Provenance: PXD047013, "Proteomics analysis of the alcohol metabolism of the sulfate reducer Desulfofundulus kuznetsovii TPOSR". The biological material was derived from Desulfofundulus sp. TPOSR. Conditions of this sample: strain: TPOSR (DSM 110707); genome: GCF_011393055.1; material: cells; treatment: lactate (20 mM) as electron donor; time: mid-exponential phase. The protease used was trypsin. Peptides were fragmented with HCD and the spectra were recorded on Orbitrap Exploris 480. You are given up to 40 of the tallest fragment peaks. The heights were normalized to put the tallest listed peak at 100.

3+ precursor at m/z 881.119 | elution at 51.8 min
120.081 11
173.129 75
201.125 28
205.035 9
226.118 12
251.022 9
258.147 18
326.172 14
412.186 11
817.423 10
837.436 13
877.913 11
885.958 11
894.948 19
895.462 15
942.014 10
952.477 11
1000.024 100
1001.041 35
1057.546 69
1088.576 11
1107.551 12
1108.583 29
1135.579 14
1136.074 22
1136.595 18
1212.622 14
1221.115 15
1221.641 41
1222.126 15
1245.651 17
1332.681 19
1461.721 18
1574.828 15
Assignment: SLGNGVDPIDVIESHGADSLRFMLV
Assignment confidence: very high, 99%
Other candidates: -
Chemical formula: C115H185N31O38S
Matched intensity: 69%
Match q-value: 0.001
Peptide ends: one end was not made by the enzyme
Order taken from the database: S1-L2, G5-V6, P8-I9, G16-V25
Identified fragments: 1108.583 y10; 1245.651 y11; 1332.681 y12; 1461.721 y13; 1574.828 y14; 837.436 y15++; 894.948 y16++; 1000.024 y18++; 1057.546 y19++; 1135.579 y21++; 1221.115 y23++; 201.125 b2; 258.147 b3; 885.958 y16-H2O++; 412.186 b5-NH3; 173.129 a2; 326.172 int(DPI); 120.081 imm(F); 1136.074 y21++ iso1